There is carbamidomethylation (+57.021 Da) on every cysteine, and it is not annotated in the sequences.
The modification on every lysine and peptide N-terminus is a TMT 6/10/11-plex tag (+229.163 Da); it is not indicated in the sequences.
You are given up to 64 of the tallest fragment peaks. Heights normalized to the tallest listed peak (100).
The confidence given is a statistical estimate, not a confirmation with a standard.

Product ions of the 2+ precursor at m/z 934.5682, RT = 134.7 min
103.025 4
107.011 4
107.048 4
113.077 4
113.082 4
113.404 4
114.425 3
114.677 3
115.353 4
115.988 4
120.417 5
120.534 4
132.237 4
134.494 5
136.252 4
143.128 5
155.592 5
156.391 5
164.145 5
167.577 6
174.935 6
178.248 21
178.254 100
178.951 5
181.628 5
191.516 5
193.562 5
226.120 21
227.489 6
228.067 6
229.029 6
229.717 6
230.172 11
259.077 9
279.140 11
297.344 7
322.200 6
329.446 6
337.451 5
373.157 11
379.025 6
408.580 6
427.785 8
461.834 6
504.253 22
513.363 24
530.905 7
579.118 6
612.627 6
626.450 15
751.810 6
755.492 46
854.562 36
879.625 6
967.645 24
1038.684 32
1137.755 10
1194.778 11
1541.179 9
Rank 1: VALLEVLAVGAVPQM[Oxidation]L (prob. 98%)
Monoisotopic mass: 1867.1055 Da; Precursor error: +8.7 ppm; Explained intensity: 40%; Bond coverage: 10 of 15; Cleavage: one end was not made by the enzyme
Identified fragments: 279.140 is y2, 504.253 is y4, 513.363 is b3, 626.450 is b4, 755.492 is b5, 854.562 is b6, 967.645 is b7, 1038.684 is b8, 1137.755 is b9, 1194.778 is b10, 373.157 is internal PQM[Oxidation], 230.172 is cleaved tag

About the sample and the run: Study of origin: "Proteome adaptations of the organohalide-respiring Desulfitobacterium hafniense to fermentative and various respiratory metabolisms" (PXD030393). Sample from Desulfitobacterium hafniense DCB-2. Sample details: strain: DCB-2; material: cells; extract: OFF-Gel peptide fraction; fraction: 01. Digestion of the proteins employed trypsin. Mass spectrometer: Orbitrap Fusion Lumos. Fragmentation method: HCD.